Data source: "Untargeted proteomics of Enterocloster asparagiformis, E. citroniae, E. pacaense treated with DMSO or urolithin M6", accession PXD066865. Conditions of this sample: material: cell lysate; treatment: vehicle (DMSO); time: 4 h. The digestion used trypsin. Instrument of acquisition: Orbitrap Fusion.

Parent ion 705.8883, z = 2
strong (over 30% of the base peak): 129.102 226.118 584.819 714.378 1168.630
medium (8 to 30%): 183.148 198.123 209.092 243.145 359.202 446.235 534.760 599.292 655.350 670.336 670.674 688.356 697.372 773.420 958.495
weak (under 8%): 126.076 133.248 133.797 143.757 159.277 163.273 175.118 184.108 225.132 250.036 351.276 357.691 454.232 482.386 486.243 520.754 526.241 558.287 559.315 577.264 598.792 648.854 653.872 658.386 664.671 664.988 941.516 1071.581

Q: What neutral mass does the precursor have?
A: Taking the proton mass 1.00728 off the m/z and then multiplying by 2 gives 1409.762 Da.

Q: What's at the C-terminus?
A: Arginine, i.e. R.

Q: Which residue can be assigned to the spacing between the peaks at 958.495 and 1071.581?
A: The interval measures 113.086 and matches leucine or isoleucine (L/I), residue mass 113.084.

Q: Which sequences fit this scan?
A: NKPLGQDVISPSR (confident)

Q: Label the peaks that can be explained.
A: 175.118: y_1 | 225.132: b_2-H2O | 226.118: b_2-NH3 | 243.145: b_2 | 359.202: y_3 | 446.235: y_4 | 559.315: y_5 | 584.819: y_11++ | 658.386: y_6 | 697.372: precursor-NH3++ | 773.420: y_7 | 958.495: y_9 | 1071.581: y_10 | 1168.630: y_11

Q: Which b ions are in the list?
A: b2.

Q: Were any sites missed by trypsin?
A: Missed cleavages: none.

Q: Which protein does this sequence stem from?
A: Glutamate synthase-related protein (WMQ36_09415, A0ABV1D7V6, Enterocloster hominis), residues 277 to 289.

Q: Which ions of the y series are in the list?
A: y1, y3, y4, y5, y6, y7, y9, y10 and y11.